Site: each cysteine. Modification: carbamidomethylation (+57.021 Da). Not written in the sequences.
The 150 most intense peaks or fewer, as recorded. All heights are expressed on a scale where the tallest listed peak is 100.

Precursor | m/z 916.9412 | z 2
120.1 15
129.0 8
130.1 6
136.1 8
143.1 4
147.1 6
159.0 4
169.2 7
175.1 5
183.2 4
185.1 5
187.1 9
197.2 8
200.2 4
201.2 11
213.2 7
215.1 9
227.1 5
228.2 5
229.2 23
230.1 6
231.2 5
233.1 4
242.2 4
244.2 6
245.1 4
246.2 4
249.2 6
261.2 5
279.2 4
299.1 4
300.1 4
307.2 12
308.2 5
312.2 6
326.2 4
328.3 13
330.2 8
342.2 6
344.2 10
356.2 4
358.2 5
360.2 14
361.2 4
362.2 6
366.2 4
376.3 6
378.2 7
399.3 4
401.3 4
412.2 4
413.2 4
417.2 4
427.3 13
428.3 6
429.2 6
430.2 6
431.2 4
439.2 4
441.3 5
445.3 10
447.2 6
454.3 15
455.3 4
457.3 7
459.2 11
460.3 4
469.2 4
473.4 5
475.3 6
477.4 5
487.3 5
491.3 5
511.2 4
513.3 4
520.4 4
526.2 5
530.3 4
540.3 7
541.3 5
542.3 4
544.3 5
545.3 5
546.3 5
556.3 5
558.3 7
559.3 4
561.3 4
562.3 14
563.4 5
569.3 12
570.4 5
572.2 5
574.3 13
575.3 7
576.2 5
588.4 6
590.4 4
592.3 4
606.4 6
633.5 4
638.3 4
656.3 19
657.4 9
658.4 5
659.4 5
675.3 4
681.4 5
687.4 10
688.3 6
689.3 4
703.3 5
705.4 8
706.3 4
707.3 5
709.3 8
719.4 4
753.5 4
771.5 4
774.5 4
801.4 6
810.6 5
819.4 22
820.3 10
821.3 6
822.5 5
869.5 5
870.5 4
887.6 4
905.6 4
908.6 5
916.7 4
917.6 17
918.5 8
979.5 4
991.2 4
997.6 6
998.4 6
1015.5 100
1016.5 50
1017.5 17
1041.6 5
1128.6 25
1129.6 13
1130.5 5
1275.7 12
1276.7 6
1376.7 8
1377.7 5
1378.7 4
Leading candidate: IDVETFLPVYSDFCK
Confidence: 0.99
Modifications: only the fixed ones
Elemental formula: C85H125N17O26S
Calculated monoisotopic mass: 1831.8702 Da
Precursor mass error: -1.3 ppm
Cleavages seen: 12 of 14
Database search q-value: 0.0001
Protein's organism: Exaiptasia diaphana
Stretches of unproven order: I1-D2, P8-V9
What each peak is: y8 (1015.5); y8 M+1 (1016.5); y9 (1128.6); b2 (229.2); y6 (819.4); y5 (656.3); imm. F (120.1); y3 (454.3); b3 (328.3); y9 M+1 (1129.6); y4 (569.3); y10 (1275.7); y2 (307.2); a2 (201.2); b6-H2O (687.4); y6 M+1 (820.3); y5 M+1 (657.4); y11 (1376.7); imm. Y (136.1); b6 (705.4); b4 (457.3); b5 (558.3); b5-H2O (540.3); y10 M+1 (1276.7); y1 (147.1); b6-H2O M+1 (688.3); y4 M+1 (570.4); y11 M+1 (1377.7); y3 M+1 (455.3); a5 (530.3); b6 M+1 (706.3)

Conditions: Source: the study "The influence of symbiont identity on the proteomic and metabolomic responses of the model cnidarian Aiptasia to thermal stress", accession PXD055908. The sample comes from Exaiptasia diaphana. Conditions of this sample: material: host tissue fraction (symbionts removed). Digestion: trypsin. Instrument: Orbitrap Fusion Lumos, HCD. Low-resolution MS/MS; allow 0.5 m/z on fragment masses.